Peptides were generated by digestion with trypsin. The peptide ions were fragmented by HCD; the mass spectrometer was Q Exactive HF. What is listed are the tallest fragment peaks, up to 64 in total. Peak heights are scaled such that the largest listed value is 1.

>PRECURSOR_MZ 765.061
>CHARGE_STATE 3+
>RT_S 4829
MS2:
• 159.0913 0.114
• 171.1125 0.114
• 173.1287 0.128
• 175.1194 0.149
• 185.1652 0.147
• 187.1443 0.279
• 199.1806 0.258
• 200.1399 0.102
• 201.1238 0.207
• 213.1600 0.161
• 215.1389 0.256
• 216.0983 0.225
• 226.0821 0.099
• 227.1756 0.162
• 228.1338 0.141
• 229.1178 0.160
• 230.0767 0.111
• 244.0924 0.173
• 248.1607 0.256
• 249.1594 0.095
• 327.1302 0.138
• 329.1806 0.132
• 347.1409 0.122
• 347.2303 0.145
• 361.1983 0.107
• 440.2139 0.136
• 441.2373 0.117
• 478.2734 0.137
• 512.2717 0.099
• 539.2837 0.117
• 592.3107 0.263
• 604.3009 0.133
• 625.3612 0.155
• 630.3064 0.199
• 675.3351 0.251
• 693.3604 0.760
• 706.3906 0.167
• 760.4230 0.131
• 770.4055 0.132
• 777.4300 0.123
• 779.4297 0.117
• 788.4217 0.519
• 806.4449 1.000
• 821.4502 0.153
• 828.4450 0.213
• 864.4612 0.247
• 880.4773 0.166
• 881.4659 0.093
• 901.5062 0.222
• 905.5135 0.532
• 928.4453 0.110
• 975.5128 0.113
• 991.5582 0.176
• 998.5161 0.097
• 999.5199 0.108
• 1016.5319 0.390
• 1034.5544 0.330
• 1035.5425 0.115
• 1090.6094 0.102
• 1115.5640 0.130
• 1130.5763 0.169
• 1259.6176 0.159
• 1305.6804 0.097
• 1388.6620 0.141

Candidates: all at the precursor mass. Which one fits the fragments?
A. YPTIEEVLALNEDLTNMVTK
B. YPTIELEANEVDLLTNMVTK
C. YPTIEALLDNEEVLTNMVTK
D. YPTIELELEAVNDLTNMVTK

The answer is YPTIEALLDNEEVLTNMVTK, option C. Matched b and y fragment ions: 8 for A, 9 for B, 16 for C and 7 for D.

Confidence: high, 95%
Peaks accounted for:
- 173.13: int(VT-CO)
- 185.17: int(VL-CO)
- 187.14: int(TI-CO)
- 199.18: int(LL-CO)
- 201.12: int(VT)
- 213.16: int(VL)
- 215.14: int(TI)
- 216.10: int(TN)
- 226.08: int(NE-H2O)
- 227.18: int(LL)
- 229.12: int(LD)
- 230.08: int(DN)
- 244.09: int(NE)
- 248.16: y2
- 329.18: int(LTN)
- 347.14: int(TNM)
- 347.23: y3
- 441.24: int(PTIE)
- 478.27: y4
- 512.27: int(PTIEA)
- 592.31: y5
- 604.30: b5
- 625.36: int(PTIEAL)
- 675.34: b6
- 693.36: y6
- 760.42: a7
- 770.41: b7-H2O
- 788.42: b7
- 806.44: y7
- 901.51: b8
- 905.51: y8
- 998.52: b9-H2O
- 999.52: b9-H2O iso1
- 1016.53: b9
- 1034.55: y9
- 1130.58: b10
- 1259.62: b11
- 1388.66: b12